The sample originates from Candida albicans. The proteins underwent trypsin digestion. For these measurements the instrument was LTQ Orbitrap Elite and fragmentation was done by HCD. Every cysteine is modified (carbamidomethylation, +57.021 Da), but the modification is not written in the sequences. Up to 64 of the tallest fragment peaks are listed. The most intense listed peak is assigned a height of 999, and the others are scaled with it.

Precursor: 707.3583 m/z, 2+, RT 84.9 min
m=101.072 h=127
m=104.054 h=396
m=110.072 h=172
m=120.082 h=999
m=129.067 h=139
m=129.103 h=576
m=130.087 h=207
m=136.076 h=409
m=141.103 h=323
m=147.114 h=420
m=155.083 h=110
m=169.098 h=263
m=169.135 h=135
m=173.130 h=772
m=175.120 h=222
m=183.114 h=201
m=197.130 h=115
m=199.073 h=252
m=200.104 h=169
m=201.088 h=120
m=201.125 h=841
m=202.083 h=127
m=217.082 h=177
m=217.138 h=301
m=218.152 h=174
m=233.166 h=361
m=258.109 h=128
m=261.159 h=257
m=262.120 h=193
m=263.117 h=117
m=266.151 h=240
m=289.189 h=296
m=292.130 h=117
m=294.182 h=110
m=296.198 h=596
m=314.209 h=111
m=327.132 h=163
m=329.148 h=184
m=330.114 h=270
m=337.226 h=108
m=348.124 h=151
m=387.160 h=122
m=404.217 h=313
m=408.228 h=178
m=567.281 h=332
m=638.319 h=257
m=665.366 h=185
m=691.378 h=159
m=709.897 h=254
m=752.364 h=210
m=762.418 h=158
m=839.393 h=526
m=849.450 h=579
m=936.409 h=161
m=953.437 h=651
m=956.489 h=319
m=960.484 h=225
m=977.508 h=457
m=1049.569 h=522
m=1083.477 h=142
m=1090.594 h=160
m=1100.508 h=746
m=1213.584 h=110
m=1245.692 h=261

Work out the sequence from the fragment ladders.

Precursor (2+) at m/z 707.3583: neutral mass 1412.702 Da.

With water plus a proton (19.018) as the starting point, the y ladder from the C-terminus reads:
y1 147.114: +128.096 = K
y2 218.152: +71.038 = A
y3 289.189: +71.037 = A
y4 404.217: +115.028 = D
y5 567.281: +163.064 = Y
y6 638.319: +71.038 = A
y7 752.364: +114.045 = N
y8 839.393: +87.029 = S
y9 953.437: +114.044 = N
y10 1100.508: +147.071 = F
y11 1213.584: +113.076 = L/I
Last y ion to whole peptide (MH+): 200.13 = possibly L/I + S, or T + V (order not shown)

b ladder, starting at 1.007 for a proton, read from the N-terminus:
b2 201.125: +200.118 = possibly L/I + S, or T + V (order not shown)
b3 314.209: +113.084 = L/I

These singly charged ions give only part of the sequence: [200.118 Da]LFNSNAYDAAK. Leu and Ile weigh the same, so both are written L.

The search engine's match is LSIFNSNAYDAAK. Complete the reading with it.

- LS: calculated 200.116, observed 200.118
Calculated mass 1412.694 Da; observed 1412.702 Da.

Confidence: very high
Assigned peaks: 147.114 (y(1)), 218.152 (y(2)), 289.189 (y(3)), 404.217 (y(4)), 567.281 (y(5)), 638.319 (y(6)), 752.364 (y(7)), 839.393 (y(8)), 953.437 (y(9)), 1100.508 (y(10)), 1213.584 (y(11)), 201.125 (b(2)), 314.209 (b(3)), 129.103 (y(1)-H2O), 130.087 (y(1)-NH3), 936.409 (y(9)-NH3), 1083.477 (y(10)-NH3), 183.114 (b(2)-H2O), 296.198 (b(3)-H2O), 173.130 (a(2)), 202.083 (internal-NS), 233.166 (internal-IF-CO), 258.109 (internal-DAA), 261.159 (internal-IF), 262.120 (internal-FN), 120.082 (immonium F), 136.076 (immonium Y)